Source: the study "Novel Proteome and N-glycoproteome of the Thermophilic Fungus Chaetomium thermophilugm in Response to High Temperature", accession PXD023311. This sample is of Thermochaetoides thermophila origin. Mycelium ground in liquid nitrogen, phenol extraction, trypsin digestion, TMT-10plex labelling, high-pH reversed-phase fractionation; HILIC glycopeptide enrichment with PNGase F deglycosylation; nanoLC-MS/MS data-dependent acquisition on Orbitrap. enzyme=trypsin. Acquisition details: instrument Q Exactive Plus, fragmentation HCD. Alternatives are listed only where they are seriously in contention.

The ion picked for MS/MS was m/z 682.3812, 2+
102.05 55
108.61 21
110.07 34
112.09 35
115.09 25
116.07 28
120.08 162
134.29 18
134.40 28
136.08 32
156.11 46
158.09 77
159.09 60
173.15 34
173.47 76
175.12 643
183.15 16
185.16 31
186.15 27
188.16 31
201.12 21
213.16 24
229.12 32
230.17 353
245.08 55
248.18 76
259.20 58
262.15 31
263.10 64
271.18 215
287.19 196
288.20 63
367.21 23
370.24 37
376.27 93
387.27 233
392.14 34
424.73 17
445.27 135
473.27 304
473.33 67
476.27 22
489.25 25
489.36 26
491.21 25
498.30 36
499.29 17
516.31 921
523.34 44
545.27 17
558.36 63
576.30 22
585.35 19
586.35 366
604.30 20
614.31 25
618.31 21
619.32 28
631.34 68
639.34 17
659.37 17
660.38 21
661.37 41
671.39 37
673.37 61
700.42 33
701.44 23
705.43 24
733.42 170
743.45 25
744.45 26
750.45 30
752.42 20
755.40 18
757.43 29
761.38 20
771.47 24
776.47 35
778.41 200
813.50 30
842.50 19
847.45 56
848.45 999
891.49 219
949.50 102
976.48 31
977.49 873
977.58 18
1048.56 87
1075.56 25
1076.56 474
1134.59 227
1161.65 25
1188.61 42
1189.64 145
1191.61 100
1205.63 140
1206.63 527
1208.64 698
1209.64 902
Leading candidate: (tmt)-GWIFDEVIR
Posterior probability: 99%
Calculated mass: 1362.7499 Da
Precursor mass error: -1.5 ppm
Cleavages seen: 8 of 8
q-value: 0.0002
Neutral mass: 1362.748 Da
Residues whose order the peaks leave open: none
Peak annotations: 848.45 is b5; 516.31 is y4; 977.49 is b6; 175.12 is y1; 1076.56 is b7; 586.35 is b3; 230.17 is whole tag; 473.27 is b2; 387.27 is y3; 891.49 is y7; 271.18 is y2-NH3; 778.41 is y6; 287.19 is b1; 733.42 is b4; 120.08 is imm. F; 1189.64 is b8; 445.27 is a2; 949.50 is a6; 1048.56 is a7; 158.09 is y1-NH3; 631.34 is y5; 263.10 is int FD; 288.20 is y2; 558.36 is a3; 673.37 is p-H2O++; 159.09 is imm. W; 259.20 is a1; 102.05 is imm. E; 245.08 is int DE; 370.24 is y3-NH3; 498.30 is y4-H2O; 112.09 is imm. R-NH3; 392.14 is int FDE; 229.12 is int EV; 185.16 is int VI-CO; 1161.65 is a8; 491.21 is int FDEV; 614.31 is y5-NH3; 213.16 is int VI; 705.43 is a4; 201.12 is int EV-CO; 761.38 is y6-NH3